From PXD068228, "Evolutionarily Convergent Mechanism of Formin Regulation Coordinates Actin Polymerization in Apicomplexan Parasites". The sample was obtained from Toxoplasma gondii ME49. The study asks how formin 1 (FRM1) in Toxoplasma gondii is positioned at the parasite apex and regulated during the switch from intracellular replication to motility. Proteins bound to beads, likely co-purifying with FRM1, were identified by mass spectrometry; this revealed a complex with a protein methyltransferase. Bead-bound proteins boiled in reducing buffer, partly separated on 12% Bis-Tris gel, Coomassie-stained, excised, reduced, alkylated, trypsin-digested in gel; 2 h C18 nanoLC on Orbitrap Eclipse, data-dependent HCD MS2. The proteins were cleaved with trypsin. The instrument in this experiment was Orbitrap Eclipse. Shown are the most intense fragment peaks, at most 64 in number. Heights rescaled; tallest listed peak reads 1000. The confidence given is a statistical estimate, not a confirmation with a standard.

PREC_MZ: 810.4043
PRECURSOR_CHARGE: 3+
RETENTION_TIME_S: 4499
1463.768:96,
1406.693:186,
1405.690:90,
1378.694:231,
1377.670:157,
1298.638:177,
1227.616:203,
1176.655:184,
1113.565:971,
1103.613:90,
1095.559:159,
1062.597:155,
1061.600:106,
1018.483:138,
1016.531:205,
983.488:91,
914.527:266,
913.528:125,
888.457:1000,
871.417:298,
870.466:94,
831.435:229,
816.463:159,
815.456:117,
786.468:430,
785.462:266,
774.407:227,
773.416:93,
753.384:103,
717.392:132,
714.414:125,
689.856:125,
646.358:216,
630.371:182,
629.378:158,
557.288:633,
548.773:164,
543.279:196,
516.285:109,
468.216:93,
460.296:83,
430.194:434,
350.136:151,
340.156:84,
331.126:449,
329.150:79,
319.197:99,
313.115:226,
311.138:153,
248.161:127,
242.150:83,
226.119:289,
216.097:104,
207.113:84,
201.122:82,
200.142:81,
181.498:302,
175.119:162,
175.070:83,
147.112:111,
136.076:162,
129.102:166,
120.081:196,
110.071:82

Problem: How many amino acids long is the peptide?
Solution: Number of residues: 25.

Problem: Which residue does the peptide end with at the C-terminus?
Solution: Lysine, i.e. K.

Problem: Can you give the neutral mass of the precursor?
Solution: The neutral mass is 2428.191 Da, from (m/z − 1.00728) × 3.

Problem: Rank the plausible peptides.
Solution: DSQVIEQAFLANPQGGGAGAQAATK
Reliability: high

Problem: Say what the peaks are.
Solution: 120.081 is immonium F, 129.102 is y1-H2O, 147.112 is y1, 175.070 is a2, 216.097 is internal SQ, 226.119 is internal PQ, 248.161 is y2, 313.115 is b3-H2O, 319.197 is y3, 331.126 is b3, 430.194 is b4, 543.279 is b5, 548.773 is y13-NH3²⁺, 557.288 is y13²⁺, 646.358 is y7, 717.392 is y8, 774.407 is y9, 831.435 is y10, 871.417 is b8, 888.457 is y11, 1018.483 is b9, 1095.559 is y13-H2O, 1113.565 is y13, 1227.616 is y14, 1298.638 is y15

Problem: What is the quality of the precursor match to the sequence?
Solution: Since the calculated m/z is 810.4067, the error works out to -3.0 ppm.